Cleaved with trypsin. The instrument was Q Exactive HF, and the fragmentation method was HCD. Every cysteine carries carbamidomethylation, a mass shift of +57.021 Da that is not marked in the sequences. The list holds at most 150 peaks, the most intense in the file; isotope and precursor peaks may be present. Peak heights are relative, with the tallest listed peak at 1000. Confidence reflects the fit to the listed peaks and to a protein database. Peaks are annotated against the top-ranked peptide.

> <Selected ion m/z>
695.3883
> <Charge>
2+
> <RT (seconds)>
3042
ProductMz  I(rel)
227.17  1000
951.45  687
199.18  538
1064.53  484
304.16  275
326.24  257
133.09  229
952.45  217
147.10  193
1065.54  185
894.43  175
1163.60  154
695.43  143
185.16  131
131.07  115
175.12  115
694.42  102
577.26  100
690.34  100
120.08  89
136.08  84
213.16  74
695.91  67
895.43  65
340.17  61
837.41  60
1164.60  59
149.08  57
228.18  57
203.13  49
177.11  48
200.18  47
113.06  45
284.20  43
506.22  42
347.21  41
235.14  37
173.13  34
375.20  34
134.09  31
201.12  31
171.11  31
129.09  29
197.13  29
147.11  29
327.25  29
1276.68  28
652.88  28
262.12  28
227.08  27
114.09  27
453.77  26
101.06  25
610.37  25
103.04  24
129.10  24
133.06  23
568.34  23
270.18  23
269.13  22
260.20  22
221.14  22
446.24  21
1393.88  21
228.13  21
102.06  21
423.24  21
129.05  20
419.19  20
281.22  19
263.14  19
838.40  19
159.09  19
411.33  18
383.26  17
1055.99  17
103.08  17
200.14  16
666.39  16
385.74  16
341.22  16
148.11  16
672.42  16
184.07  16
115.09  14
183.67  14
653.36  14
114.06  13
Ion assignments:
102.06,imm E
120.08,imm F
171.11,internal-LG
175.12,y1
185.16,internal-LV-CO
199.18,a2
200.18,a2 iso1
213.16,internal-LV
227.17,b2
228.13,internal-LGG
228.18,b2 iso1
262.12,internal-GGF
270.18,internal-VLG
304.16,y2
326.24,b3
327.25,b3 iso1
375.20,internal-LGGF
419.19,y3
506.22,y4
577.26,y5
690.34,y6
837.41,y7
838.40,y7 iso1
894.43,y8
895.43,y8 iso1
951.45,y9
952.45,y9 iso1
1064.53,y10
1065.54,y10 iso1
1163.60,y11
1164.60,y11 iso1
1276.68,y12
Top candidate: LLVLGGFLASDER (confidence 0.99)
Formula: C63H104N16O19
Precursor error: -3.1 ppm
Intensity explained: 70%
Neutral mass: 1388.762 Da